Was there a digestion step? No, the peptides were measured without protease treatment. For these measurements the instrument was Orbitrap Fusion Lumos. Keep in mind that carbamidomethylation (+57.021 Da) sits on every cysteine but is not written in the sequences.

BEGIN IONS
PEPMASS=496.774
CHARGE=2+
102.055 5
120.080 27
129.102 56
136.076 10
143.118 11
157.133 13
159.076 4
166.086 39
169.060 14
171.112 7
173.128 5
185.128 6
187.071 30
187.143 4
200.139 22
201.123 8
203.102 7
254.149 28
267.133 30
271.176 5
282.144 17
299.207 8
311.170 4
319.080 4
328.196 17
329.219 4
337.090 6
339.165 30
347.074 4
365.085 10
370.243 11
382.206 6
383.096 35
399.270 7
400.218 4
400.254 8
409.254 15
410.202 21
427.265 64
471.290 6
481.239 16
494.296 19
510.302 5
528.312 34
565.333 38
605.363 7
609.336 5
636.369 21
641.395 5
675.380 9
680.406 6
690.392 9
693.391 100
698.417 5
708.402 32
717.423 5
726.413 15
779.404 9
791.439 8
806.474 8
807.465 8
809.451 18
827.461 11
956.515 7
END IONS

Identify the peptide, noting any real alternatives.
EGIGAAKVTF
Match confidence: 99%
Runners-up: -

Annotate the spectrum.
- a1, 102.06
- Imm-F, 120.08
- internal GI-CO, 143.12
- a2, 159.08
- y1, 166.09
- b2-H2O, 169.06
- internal GI, 171.11
- internal VT-CO, 173.13
- b2, 187.07
- internal AK, 200.14
- internal VT, 201.12
- y2, 267.13
- internal AAK, 271.18
- b3-H2O, 282.14
- internal AKV, 299.21
- internal GAAK, 328.20
- internal KVT, 329.22
- b4-H2O, 339.17
- internal AAKV, 370.24
- internal AKVT, 400.25
- b5-H2O, 410.20
- b6-H2O, 481.24
- y4, 494.30
- y5, 565.33
- b7-H2O, 609.34
- y6, 636.37
- y7-H2O, 675.38
- y7, 693.39
- a8, 698.42
- b8-H2O, 708.40
- b8, 726.41
- y8, 806.47
- b9-H2O, 809.45
- b9, 827.46

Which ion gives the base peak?
Ion y7 is the peak at m/z 693.391: the last 7 residues (GAAKVTF), charge 1+.

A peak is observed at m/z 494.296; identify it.
m/z 494.296 is due to y4, that is, the last 4 residues (KVTF), charge 1+.